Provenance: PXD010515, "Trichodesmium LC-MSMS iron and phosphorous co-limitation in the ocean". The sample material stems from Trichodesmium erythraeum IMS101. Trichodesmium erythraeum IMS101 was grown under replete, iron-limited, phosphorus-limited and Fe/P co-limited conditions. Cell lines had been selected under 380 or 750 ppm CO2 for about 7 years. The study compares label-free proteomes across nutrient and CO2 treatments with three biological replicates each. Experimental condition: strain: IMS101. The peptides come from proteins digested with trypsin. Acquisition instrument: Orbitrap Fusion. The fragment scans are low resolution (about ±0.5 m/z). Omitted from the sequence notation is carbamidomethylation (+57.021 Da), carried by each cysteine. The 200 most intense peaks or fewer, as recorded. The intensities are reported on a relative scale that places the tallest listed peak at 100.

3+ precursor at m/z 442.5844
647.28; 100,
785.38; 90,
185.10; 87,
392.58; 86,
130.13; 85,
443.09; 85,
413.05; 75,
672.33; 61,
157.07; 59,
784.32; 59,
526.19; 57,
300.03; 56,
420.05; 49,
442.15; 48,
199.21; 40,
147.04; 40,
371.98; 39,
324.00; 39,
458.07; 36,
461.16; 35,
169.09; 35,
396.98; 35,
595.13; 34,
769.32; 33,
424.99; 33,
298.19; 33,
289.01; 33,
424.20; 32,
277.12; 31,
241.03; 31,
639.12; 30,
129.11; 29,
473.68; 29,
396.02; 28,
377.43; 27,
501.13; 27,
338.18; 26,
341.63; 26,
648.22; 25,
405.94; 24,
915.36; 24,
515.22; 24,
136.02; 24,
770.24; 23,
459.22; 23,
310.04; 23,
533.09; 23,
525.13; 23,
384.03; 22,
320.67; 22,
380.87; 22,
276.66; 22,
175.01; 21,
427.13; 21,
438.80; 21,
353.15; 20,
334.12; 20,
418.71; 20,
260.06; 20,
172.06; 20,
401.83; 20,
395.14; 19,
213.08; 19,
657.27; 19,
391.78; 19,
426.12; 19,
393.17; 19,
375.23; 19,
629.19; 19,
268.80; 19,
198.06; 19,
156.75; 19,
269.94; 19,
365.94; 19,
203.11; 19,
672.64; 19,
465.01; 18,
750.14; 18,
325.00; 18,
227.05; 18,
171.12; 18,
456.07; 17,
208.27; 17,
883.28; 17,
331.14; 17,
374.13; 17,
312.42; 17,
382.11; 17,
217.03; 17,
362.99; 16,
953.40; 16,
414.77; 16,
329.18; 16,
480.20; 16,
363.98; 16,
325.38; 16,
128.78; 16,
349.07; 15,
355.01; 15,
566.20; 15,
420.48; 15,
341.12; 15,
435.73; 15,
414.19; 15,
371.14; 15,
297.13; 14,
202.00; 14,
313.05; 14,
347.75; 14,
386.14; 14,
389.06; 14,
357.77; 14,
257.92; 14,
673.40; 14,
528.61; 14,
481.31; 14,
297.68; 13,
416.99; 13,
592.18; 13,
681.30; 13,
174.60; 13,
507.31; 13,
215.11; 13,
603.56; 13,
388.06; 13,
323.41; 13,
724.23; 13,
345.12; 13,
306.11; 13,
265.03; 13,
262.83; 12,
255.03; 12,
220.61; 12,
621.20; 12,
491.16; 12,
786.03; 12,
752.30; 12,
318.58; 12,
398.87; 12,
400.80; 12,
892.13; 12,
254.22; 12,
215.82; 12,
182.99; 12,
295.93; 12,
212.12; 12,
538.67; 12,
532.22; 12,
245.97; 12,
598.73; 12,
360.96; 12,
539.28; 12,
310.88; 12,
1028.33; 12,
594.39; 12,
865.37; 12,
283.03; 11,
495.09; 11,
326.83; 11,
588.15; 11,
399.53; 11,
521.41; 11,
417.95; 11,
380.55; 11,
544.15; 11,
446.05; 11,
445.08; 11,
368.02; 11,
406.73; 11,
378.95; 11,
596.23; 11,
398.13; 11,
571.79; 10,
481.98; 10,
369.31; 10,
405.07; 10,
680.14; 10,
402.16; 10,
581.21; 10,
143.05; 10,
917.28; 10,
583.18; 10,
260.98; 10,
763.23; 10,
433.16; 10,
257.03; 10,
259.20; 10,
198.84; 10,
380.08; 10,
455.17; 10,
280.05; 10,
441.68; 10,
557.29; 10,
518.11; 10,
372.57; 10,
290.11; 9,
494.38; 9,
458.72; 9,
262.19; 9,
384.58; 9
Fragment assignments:
y1+ +K 147.04
y2+ +L 260.06
y3+ +N 374.13
y4+ +S 461.16
y5+ +W 647.28
y5++ 324.00
y6+ +H 784.32
y6++ 392.58
y7+ +M 915.36
y7++ 458.07
b2+ +LA 185.10
b3+ +L 298.19
b7+ 865.37
a2+ 157.07
y5+ M+1 648.22
Peptide: LALLMHWSNLK, confident
Molecular formula: C62H100N16O14S | Calculated mass: 1324.7326 Da | Precursor error: -0.9 ppm | Share of listed intensity explained: 16% | Backbone bonds with an ion: 9 of 10 | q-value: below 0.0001 | Protein: N-acetylmuramic acid 6-phosphate etherase (murQ, Q119L1)